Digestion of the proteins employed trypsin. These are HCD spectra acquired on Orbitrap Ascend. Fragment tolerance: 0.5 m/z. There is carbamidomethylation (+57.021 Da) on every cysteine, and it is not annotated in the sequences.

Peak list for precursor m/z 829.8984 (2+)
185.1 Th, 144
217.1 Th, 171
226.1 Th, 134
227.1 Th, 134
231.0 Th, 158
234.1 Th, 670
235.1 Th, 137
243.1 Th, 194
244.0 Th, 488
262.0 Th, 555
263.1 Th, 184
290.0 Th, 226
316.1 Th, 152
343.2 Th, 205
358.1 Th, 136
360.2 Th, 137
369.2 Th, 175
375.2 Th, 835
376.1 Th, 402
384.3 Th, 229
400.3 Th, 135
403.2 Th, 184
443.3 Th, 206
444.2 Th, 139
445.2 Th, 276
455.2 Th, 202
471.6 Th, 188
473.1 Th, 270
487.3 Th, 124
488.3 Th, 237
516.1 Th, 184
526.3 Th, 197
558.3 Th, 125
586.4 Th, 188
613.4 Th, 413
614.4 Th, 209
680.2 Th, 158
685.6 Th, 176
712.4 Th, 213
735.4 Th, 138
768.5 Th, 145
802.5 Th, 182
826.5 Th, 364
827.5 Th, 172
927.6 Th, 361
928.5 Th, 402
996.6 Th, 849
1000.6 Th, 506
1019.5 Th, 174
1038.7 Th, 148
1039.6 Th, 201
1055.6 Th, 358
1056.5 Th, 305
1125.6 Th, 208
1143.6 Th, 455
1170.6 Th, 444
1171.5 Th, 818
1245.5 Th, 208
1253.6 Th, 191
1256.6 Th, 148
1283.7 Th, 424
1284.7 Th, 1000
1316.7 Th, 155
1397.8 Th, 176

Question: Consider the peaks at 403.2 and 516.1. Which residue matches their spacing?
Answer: The difference is 112.9, which corresponds to leucine or isoleucine (L/I), residue mass 113.1.

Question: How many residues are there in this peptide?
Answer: The peptide is 15 residues long.

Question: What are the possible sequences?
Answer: CELLSDDSLAVSSPR[+10.0083] (very strong, 98%)

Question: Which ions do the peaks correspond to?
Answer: 185.1 [y1]; 262.0 [a2]; 290.0 [b2]; 369.2 [y3]; 375.2 [a3]; 403.2 [b3]; 488.3 [a4]; 516.1 [b4]; 685.6 [y13++]; 826.5 [y8]; 827.5 [y8 13C]; 1056.5 [y10]; 1125.6 [y11-H2O]; 1143.6 [y11]; 1256.6 [y12]

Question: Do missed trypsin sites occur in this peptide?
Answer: Zero missed sites.

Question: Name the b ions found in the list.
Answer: b2, b3 and b4.